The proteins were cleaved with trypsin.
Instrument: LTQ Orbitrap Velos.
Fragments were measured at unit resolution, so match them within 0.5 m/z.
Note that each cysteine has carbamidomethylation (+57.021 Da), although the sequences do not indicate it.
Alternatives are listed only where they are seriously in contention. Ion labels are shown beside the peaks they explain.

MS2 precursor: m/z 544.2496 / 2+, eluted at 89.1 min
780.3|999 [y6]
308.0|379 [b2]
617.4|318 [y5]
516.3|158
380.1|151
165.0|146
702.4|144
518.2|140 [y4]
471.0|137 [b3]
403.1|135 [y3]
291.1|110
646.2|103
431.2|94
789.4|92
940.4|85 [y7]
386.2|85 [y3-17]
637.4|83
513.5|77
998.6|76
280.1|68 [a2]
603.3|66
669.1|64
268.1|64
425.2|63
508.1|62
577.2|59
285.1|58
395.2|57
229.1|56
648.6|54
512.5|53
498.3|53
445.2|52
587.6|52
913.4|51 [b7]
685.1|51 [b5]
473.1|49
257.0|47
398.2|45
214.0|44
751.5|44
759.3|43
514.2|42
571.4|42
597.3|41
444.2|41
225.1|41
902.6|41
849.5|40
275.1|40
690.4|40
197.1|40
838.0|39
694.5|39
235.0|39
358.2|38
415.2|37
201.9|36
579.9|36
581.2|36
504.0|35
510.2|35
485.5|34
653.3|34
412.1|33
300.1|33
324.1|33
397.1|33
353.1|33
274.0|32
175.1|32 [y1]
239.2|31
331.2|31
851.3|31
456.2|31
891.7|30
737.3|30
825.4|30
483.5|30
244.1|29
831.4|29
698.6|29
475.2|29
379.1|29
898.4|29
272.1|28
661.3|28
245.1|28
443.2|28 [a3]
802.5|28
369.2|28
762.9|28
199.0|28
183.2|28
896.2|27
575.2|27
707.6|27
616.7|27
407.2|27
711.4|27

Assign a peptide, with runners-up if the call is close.
- FCYVDVER | 99%